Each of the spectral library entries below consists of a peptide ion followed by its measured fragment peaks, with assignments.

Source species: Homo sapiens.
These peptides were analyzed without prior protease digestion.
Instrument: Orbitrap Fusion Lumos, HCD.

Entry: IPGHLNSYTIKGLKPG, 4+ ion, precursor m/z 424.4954
1. mz 129.102 intensity 0.907
2. mz 136.076 intensity 0.199 imm. Y
3. mz 155.081 intensity 0.045 y2-H2O
4. mz 173.092 intensity 1.000 y2
5. mz 178.252 intensity 0.121
6. mz 178.262 intensity 0.303
7. mz 195.087 intensity 0.141 int. GH
8. mz 223.155 intensity 0.036 int. HL-CO
9. mz 242.186 intensity 0.069 int. IK
10. mz 251.150 intensity 0.060 int. HL
11. mz 260.136 intensity 0.041
12. mz 283.117 intensity 0.038
13. mz 291.683 intensity 0.058 y6-NH3^2
14. mz 292.140 intensity 0.221 int. PGH
15. mz 299.207 intensity 0.121 int. IKG
16. mz 300.196 intensity 0.098 y6^2
17. mz 301.186 intensity 0.112 y3
18. mz 302.196 intensity 0.053
19. mz 303.652 intensity 0.046
20. mz 308.170 intensity 0.040 int. GHL
21. mz 371.187 intensity 0.126
22. mz 377.229 intensity 0.068 a4
23. mz 396.224 intensity 0.050 y15^4
24. mz 396.474 intensity 0.057 y15^4+i
25. mz 405.224 intensity 0.110 b4
26. mz 426.702 intensity 0.075
27. mz 427.302 intensity 0.215 int. KGLK
28. mz 435.708 intensity 0.056
29. mz 471.293 intensity 0.253 y5
30. mz 476.604 intensity 0.219 y13^3
31. mz 495.611 intensity 0.158 y14^3
32. mz 513.339 intensity 0.042
33. mz 519.267 intensity 0.064 int. PGHLN
34. mz 521.959 intensity 0.084
35. mz 527.962 intensity 0.447 y15^3
36. mz 532.310 intensity 0.049 y10^2
37. mz 540.387 intensity 0.062
38. mz 575.804 intensity 0.046
39. mz 584.807 intensity 0.076
40. mz 588.289 intensity 0.045
41. mz 589.333 intensity 0.070 y11^2
42. mz 589.833 intensity 0.070 y11^2+i
43. mz 599.387 intensity 0.344 y6
44. mz 606.299 intensity 0.119 int. PGHLNS
45. mz 627.352 intensity 0.039
46. mz 628.360 intensity 0.078
47. mz 641.351 intensity 0.049 b12^2
48. mz 641.435 intensity 0.053
49. mz 645.874 intensity 0.086 y12^2
50. mz 705.397 intensity 0.107 y13-H2O^2
51. mz 712.471 intensity 0.086 y7
52. mz 714.404 intensity 0.046 y13^2
53. mz 742.914 intensity 0.058 y14^2
54. mz 751.353 intensity 0.043
55. mz 769.362 intensity 0.120
56. mz 813.518 intensity 0.090 y8
57. mz 852.398 intensity 0.157
58. mz 870.409 intensity 0.186
59. mz 877.477 intensity 0.050
60. mz 965.483 intensity 0.083 b9-H2O
61. mz 983.493 intensity 0.089 b9
62. mz 990.563 intensity 0.037
63. mz 1005.571 intensity 0.051
64. mz 1118.654 intensity 0.047
P(correct): 99%

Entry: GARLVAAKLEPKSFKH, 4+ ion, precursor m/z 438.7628
1. mz 120.081 intensity 0.074 imm. F
2. mz 129.102 intensity 0.875
3. mz 136.075 intensity 0.044
4. mz 143.118 intensity 0.100
5. mz 156.077 intensity 0.629 y1
6. mz 157.133 intensity 0.082
7. mz 171.113 intensity 0.090
8. mz 175.119 intensity 0.046
9. mz 178.257 intensity 1.000
10. mz 195.113 intensity 0.037
11. mz 200.139 intensity 0.050
12. mz 215.139 intensity 0.067
13. mz 226.155 intensity 0.144
14. mz 235.165 intensity 0.312
15. mz 243.134 intensity 0.036
16. mz 259.639 intensity 0.054 y4^2
17. mz 270.683 intensity 0.053
18. mz 276.170 intensity 0.037 b6-NH3^2
19. mz 284.172 intensity 0.050 y2
20. mz 285.167 intensity 0.099 b3
21. mz 363.206 intensity 0.041 y6-H2O^2
22. mz 370.256 intensity 0.038 a4
23. mz 372.212 intensity 0.216 y6^2
24. mz 396.999 intensity 0.048
25. mz 398.251 intensity 0.151 b4
26. mz 402.282 intensity 0.044
27. mz 411.884 intensity 0.040
28. mz 431.240 intensity 0.036 y3
29. mz 431.783 intensity 0.103 b9-H2O^2
30. mz 440.790 intensity 0.062 b9^2
31. mz 469.324 intensity 0.066 a5
32. mz 485.291 intensity 0.037
33. mz 490.966 intensity 0.224
34. mz 497.320 intensity 0.159 b5
35. mz 505.311 intensity 0.153 b10^2
36. mz 513.305 intensity 0.039
37. mz 515.364 intensity 0.057
38. mz 518.271 intensity 0.188 y4
39. mz 522.985 intensity 0.048
40. mz 528.661 intensity 0.316
41. mz 532.990 intensity 0.055 b15^3
42. mz 533.323 intensity 0.063 b15^3+i
43. mz 538.997 intensity 0.036
44. mz 540.361 intensity 0.036 a6
45. mz 552.340 intensity 0.269
46. mz 553.839 intensity 0.047 b11^2
47. mz 557.323 intensity 0.049 y9^2
48. mz 568.355 intensity 0.160 b6
49. mz 588.350 intensity 0.138 int. PKSFK
50. mz 593.346 intensity 0.035
51. mz 611.399 intensity 0.079 a7
52. mz 617.887 intensity 0.038 b12^2
53. mz 628.364 intensity 0.036 y11^2
54. mz 628.863 intensity 0.041 y11^2+i
55. mz 639.393 intensity 0.263 b7
56. mz 643.424 intensity 0.051
57. mz 646.366 intensity 0.053 y5
58. mz 656.419 intensity 0.126
59. mz 714.462 intensity 0.056
60. mz 735.946 intensity 0.244
61. mz 743.419 intensity 0.112 y6
62. mz 767.487 intensity 0.107 b8
63. mz 985.550 intensity 0.037 y8
64. mz 1009.619 intensity 0.042 b10
P(correct): 99%